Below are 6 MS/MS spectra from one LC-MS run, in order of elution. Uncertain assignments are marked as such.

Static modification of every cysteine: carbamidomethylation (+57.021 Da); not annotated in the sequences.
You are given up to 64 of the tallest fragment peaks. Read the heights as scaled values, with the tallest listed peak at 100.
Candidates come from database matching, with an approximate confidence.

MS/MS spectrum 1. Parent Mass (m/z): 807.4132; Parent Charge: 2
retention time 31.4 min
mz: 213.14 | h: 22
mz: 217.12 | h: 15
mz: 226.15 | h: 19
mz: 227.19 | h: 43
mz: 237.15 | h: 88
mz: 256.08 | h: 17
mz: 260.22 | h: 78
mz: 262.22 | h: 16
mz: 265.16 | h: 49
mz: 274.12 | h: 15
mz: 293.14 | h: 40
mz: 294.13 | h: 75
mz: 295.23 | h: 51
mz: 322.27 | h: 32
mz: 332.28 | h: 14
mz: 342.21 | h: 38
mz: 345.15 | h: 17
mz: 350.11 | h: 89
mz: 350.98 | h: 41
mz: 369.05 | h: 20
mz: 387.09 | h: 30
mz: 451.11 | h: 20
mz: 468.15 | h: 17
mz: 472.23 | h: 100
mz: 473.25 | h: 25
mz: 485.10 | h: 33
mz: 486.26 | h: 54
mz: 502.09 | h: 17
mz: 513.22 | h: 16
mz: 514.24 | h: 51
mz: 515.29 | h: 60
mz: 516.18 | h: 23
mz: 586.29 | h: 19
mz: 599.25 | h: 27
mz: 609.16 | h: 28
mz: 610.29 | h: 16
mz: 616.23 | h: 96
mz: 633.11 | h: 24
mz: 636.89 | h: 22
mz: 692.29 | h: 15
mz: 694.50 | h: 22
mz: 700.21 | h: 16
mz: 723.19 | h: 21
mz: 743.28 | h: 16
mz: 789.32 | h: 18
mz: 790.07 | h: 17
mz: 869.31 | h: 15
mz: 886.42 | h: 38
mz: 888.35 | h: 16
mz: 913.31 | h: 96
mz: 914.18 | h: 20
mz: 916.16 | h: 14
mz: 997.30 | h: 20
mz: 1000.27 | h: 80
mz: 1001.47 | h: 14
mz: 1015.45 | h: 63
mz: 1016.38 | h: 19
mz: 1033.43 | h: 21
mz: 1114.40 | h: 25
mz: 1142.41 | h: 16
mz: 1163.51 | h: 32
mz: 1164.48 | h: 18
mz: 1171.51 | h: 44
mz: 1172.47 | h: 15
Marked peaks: 472.23 = y4, 260.22 = y2, 1015.45 = y8, 1171.51 = y10, 227.19 = b2, 342.21 = b3, 886.42 = y7, 609.16 = y5, 599.25 = b6, 1114.40 = y9, 473.25 = y4 iso1, 636.89 = y11(2+), 694.50 = y12(2+), 586.29 = y10(2+), 1016.38 = y8 iso1, 1142.41 = b10, 1172.47 = y10 iso1
Potential peptides: {"IIDTGVEYNHPDLK": "99%"}
Matched intensity: 29%
Protein: Minor extracellular protease Vpr (vpr, P29141)
Protein positions: 187-200
Cleavage: one end was not made by the enzyme

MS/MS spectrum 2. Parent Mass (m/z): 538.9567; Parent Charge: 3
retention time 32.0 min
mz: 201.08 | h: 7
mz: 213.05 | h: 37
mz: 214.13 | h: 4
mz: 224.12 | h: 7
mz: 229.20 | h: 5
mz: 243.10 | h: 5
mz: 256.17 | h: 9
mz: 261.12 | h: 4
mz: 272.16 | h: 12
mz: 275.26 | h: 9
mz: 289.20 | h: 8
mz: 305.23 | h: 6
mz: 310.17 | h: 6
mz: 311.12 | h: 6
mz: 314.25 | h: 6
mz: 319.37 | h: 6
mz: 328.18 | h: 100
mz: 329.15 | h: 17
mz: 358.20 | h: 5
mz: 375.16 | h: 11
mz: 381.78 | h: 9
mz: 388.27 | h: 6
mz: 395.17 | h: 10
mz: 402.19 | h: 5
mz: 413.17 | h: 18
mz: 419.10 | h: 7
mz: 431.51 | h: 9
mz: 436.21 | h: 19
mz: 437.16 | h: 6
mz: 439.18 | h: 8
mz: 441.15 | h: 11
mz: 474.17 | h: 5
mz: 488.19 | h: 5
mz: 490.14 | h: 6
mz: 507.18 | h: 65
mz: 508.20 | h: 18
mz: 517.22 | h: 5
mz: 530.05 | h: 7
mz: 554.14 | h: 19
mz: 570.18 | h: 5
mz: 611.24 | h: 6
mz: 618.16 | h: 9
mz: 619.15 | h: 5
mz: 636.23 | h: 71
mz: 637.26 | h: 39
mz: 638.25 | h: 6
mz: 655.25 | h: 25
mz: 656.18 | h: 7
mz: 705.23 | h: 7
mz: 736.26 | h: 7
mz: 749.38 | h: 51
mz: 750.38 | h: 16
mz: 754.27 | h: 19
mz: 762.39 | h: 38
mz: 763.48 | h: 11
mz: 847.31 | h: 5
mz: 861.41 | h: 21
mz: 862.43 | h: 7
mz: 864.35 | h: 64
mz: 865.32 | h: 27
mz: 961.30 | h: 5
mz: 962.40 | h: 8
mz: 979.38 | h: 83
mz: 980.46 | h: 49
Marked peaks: 328.18 = b6(2+), 762.39 = y7, 655.25 = b6, 861.41 = y8, 754.27 = b7, 554.14 = b5-H2O, 763.48 = y7 iso1, 431.51 = y8(2+), 381.78 = y7(2+), 275.26 = y2, 439.18 = b4-H2O, 224.12 = b2-H2O, 862.43 = y8 iso1, 656.18 = b6 iso1, 388.27 = y3, 517.22 = y4
Potential peptides: {"QLSQDT(-18.01)VVGGMEIKK": "45%", "QLSQD(-18.01)TVVGGMEIKK": "35%", "QLS(-18.01)QDTVVGGMEIKK": "5%"}
Protein: Pulcherriminic acid synthase (cypX, O34926)
Protein positions: 286-300

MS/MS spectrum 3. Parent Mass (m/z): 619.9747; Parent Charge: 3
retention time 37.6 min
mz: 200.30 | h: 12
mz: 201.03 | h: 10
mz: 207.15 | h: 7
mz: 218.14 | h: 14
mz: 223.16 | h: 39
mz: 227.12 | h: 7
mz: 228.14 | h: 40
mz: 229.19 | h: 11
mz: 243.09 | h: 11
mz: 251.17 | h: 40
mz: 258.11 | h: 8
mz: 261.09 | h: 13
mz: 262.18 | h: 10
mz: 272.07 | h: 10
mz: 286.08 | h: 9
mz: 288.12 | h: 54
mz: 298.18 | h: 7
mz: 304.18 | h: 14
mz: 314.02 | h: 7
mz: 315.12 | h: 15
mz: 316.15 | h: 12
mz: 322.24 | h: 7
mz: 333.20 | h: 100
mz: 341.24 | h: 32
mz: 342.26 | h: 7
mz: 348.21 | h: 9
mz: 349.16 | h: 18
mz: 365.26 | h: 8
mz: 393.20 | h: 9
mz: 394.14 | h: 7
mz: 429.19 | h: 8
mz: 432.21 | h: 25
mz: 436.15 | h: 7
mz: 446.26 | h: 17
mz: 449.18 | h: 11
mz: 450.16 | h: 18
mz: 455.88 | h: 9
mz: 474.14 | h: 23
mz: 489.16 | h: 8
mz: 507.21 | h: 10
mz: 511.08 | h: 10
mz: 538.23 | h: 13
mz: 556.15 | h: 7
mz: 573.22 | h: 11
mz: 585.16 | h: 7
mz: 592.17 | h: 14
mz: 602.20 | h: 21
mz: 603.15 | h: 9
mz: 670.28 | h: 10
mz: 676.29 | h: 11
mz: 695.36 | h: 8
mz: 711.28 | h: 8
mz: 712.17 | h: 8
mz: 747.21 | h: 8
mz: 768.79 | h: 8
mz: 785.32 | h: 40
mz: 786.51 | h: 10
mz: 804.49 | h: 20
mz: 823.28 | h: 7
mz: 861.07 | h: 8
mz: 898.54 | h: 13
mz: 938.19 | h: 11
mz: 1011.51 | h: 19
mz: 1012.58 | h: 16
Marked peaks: 251.17 = b2, 223.16 = a2, 804.49 = y16(2+), 304.18 = b3-H2O, 218.14 = y2, 538.23 = y10(2+), 676.29 = b13(2+), 201.03 = y2-NH3, 507.21 = y5, 670.28 = b7, 348.21 = y3-NH3, 365.26 = y3, 768.79 = y15(2+), 861.07 = y17(2+), 695.36 = y14(2+), 747.21 = b15(2+), 322.24 = b3, 436.15 = y4, 823.28 = y8
Potential peptides: {"HLAFGSGIHN(+0.98)CVGAAFAK": "98%"}
Matched intensity: 26%
Protein: Pulcherriminic acid synthase (cypX, O34926)
Protein positions: 343-360

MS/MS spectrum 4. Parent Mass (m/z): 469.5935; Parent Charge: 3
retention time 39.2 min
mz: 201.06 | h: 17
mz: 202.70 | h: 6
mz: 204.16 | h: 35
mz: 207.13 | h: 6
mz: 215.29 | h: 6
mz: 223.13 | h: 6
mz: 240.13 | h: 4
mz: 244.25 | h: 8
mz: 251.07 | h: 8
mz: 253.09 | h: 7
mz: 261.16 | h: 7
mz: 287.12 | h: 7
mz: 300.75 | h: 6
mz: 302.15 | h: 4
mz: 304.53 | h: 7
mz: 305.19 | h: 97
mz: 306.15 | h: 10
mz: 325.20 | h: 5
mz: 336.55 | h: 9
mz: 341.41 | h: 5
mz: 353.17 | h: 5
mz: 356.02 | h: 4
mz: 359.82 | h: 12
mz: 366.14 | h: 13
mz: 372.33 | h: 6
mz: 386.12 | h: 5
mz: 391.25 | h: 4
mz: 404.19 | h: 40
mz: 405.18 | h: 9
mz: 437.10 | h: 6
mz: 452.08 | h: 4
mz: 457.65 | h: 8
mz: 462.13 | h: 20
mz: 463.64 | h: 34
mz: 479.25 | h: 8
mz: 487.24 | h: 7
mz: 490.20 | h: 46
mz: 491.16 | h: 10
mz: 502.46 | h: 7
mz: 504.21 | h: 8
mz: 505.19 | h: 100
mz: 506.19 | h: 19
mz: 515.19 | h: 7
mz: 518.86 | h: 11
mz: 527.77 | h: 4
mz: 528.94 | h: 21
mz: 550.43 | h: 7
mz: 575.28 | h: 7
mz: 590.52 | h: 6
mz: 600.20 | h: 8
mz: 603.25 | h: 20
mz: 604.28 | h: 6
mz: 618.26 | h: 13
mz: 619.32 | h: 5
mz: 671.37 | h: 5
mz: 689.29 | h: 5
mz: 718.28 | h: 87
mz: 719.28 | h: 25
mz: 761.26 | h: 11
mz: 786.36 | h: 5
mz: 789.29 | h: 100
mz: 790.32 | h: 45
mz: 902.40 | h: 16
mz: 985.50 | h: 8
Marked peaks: 789.29 = b8, 505.19 = y5, 305.19 = y3, 718.28 = b7, 490.20 = b5-H2O, 790.32 = b8 iso1, 404.19 = y4, 204.16 = y2, 463.64 = p-H2O(3+), 719.28 = b7 iso1, 603.25 = b6-H2O, 506.19 = y5 iso1, 902.40 = b9, 618.26 = y6, 359.82 = b7(2+), 518.86 = y10(2+), 491.16 = b5-H2O iso1, 405.18 = y4 iso1, 985.50 = b10-H2O, 253.09 = y5(2+), 575.28 = y11(2+), 487.24 = y5-H2O, 287.12 = y3-H2O, 604.28 = b6-H2O iso1, 353.17 = b4-H2O, 689.29 = y7, 619.32 = y6 iso1, 786.36 = y8, 671.37 = y7-H2O, 240.13 = b3-H2O
Potential peptides: {"EGALHLD(-18.01)ALTVTGK": "65%", "E(-18.01)GALHLDALTVTGK": "20%"}
Protein: Dihydroxy-acid dehydratase (ilvD, P51785)
Protein positions: 335-348

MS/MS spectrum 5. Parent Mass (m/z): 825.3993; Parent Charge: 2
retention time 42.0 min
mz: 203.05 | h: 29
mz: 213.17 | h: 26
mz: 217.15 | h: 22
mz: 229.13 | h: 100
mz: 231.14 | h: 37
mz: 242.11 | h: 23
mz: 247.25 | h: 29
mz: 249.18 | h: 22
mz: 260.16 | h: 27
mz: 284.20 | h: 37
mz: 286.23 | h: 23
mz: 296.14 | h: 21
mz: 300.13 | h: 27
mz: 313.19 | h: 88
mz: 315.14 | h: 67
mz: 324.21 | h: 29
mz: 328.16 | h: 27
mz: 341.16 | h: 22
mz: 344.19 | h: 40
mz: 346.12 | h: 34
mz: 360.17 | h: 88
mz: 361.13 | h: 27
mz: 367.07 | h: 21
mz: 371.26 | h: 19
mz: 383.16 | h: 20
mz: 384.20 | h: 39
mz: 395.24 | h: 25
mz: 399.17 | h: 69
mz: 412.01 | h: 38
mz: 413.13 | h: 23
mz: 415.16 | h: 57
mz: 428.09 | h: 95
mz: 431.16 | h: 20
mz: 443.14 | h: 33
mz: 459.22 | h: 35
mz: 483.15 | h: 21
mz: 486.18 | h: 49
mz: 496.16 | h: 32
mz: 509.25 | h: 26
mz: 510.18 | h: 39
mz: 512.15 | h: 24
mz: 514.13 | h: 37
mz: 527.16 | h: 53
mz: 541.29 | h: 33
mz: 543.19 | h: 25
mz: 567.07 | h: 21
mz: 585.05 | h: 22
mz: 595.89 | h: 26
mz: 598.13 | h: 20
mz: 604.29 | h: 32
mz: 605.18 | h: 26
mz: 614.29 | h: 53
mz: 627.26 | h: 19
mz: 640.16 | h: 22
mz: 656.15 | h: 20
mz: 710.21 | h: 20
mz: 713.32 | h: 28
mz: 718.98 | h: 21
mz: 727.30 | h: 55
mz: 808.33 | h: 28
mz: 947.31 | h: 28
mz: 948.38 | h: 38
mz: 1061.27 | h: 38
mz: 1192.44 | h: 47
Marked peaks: 229.13 = b2, 360.17 = b3, 459.22 = b4, 604.29 = y5, 947.31 = y8, 361.13 = b3 iso1, 260.16 = y2, 242.11 = y2-H2O, 431.16 = a4, 371.26 = y3-H2O
Potential peptides: {"IDMVMINNN(+0.98)NTELK": "50%", "IDMVMINNNN(+0.98)TELK": "10%", "IDMVMIN(+0.98)NNNTELK": "10%", "IDMVMINN(+0.98)NNTELK": "10%"}

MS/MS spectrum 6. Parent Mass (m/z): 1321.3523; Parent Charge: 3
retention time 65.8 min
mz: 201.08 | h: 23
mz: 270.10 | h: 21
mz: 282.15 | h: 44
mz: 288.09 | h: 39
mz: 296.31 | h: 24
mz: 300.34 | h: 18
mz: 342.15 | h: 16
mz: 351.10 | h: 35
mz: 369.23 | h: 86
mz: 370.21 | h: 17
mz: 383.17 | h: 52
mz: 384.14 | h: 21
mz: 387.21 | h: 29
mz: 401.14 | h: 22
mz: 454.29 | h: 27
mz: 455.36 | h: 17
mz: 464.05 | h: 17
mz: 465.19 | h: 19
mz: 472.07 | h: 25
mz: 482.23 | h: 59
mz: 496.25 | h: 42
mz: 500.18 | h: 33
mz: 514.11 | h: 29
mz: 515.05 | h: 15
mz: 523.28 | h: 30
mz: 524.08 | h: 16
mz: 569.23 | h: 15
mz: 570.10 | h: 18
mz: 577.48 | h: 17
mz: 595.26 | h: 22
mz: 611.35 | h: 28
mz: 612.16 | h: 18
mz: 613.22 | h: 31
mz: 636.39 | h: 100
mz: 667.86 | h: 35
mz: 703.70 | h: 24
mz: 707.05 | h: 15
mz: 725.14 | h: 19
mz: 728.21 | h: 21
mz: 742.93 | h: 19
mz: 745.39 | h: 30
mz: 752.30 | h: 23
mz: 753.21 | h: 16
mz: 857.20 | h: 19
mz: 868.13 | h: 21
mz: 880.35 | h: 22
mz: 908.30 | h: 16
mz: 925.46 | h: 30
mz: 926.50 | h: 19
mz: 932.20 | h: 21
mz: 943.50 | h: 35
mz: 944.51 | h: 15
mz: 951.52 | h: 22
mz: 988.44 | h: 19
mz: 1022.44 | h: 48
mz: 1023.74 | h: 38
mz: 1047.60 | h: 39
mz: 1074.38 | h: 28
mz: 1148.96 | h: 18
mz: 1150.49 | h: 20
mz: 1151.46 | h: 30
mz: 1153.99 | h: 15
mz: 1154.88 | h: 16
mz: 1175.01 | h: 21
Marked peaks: 636.39 = y5, 369.23 = b4-H2O, 1022.44 = y9, 282.15 = b3-H2O, 1023.74 = y19(2+), 667.86 = y12(2+), 943.50 = b9, 500.18 = b5, 925.46 = b9-H2O, 523.28 = y4, 387.21 = b4, 611.35 = y11(2+), 1074.38 = y20(2+), 880.35 = y7, 951.52 = y8, 1150.49 = y10, 370.21 = b4-H2O iso1, 944.51 = b9 iso1
Potential peptides: {"VSLSILDQSPVSEGSNAETALQQTVALAQAAEDLGYKR as its M+2 isotope": "80%", "VSLSILDQSPVSEGSNAETALQQ(+0.98)TVALAQAAEDLGYKR as its M+1 isotope": "10%"}
Protein: Uncharacterized protein YwcH (ywcH, P39606)
Protein positions: 2-39

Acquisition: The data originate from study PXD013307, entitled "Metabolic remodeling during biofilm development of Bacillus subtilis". Material from Bacillus subtilis subsp. subtilis NCIB 3610 = ATCC 6051 = DSM 10 was analysed. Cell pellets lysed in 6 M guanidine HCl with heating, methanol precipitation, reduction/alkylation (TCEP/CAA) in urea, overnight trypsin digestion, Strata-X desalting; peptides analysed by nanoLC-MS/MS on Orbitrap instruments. Sample details: strain: NCIB 3610; material: pellicle biofilm cells; time: 32 h. Digestion was done with trypsin. Fragmentation mode: HCD. MS2 resolution: low (0.5 m/z tolerance).